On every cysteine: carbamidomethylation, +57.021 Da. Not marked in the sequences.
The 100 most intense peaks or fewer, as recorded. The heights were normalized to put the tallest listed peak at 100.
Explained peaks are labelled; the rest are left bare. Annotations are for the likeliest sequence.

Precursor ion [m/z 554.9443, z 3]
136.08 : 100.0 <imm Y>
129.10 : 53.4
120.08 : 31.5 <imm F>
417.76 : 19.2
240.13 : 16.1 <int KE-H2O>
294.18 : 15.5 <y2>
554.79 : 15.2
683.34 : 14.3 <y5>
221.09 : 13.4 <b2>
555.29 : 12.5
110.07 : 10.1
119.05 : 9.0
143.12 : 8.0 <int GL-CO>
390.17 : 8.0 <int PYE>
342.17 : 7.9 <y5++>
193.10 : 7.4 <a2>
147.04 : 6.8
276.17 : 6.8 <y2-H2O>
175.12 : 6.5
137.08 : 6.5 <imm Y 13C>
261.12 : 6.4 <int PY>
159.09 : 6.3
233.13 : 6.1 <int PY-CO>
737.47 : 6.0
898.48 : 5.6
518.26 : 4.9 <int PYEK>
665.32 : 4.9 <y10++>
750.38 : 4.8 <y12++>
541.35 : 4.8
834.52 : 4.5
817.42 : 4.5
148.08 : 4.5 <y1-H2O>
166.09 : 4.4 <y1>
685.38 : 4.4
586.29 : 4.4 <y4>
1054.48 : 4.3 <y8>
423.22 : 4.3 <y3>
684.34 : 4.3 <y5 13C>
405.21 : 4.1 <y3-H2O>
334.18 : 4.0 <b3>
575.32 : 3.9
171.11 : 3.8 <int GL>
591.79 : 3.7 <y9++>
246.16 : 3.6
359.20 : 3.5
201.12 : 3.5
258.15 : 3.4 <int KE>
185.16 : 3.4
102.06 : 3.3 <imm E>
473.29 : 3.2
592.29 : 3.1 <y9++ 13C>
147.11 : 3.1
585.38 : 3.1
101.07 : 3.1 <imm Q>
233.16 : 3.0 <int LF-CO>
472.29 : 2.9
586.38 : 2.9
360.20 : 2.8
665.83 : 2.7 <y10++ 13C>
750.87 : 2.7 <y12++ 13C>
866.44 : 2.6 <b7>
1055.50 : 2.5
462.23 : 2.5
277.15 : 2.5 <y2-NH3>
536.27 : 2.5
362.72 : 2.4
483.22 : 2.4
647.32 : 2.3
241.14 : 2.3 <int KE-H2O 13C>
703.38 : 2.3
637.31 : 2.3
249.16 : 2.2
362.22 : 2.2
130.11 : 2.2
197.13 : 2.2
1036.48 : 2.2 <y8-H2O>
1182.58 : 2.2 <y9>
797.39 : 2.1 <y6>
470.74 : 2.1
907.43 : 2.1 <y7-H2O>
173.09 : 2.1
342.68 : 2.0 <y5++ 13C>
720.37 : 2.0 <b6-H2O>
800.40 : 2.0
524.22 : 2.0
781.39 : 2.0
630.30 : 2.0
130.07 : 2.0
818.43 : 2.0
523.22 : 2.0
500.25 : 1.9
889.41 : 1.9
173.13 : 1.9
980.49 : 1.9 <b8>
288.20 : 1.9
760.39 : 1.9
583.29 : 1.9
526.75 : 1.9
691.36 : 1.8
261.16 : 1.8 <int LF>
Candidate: YGLFKEQNPYEKF
ID confidence: near certain, 99%
Molecular formula: C80H111N17O22
Calculated mass: 1661.8090 Da
Precursor mass error: +1.3 ppm
Share of listed intensity explained: 57%
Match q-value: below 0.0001
Protein: Pituitary tumor-transforming gene 1 protein-interacting protein (Pttg1ip, Q8R143)
Location: 162-174
Organism: Mus musculus
Observed mass: 1661.811 Da
Residues whose order the peaks leave open: E6-Q7

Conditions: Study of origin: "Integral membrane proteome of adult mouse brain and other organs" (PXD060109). Source organism: Mus musculus. The sample: genotype: wild type; material: kidney; extract: integral membrane fraction (carbonate-extracted); time: adult. Protease: trypsin.